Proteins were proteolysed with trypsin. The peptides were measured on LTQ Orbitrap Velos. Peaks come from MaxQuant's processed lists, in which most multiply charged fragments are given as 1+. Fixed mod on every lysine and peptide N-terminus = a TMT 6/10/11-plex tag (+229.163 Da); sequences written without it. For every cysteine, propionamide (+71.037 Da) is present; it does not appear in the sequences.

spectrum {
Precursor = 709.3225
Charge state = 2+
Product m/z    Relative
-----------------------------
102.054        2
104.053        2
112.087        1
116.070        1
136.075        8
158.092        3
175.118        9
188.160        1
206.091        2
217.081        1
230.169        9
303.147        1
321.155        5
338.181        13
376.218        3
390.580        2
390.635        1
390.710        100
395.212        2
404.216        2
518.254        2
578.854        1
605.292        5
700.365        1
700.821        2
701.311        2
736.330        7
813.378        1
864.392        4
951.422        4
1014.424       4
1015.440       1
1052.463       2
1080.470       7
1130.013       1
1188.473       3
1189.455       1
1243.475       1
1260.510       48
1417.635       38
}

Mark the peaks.
175.118 → y1 +R
338.181 → y2 +Y
1014.424 → y8
404.216 → b1 +C
518.254 → b2 +N
605.292 → b3 +S
736.330 → b4 +M
864.392 → b5 +Q
951.422 → b6 +S
1080.470 → b7 +E
158.092 → y1-NH3
321.155 → y2-NH3
376.218 → a1
1052.463 → a7
700.821 → prec-NH3²⁺
1417.635 → prec
102.054 → immonium E
104.053 → immonium M
112.087 → immonium R-NH3
136.075 → immonium Y
230.169 → intact tag

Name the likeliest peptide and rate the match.
CNSMQSEYR
ID confidence: 99%

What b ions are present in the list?
b1, b2, b3, b4, b5, b6 and b7.

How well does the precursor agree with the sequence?
The calculated value is m/z 709.3237, and the resulting error is -1.7 ppm.

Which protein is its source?
Syntaxin-4 (Stx4, P70452), residues 141 to 149.

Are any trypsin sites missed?
No, none.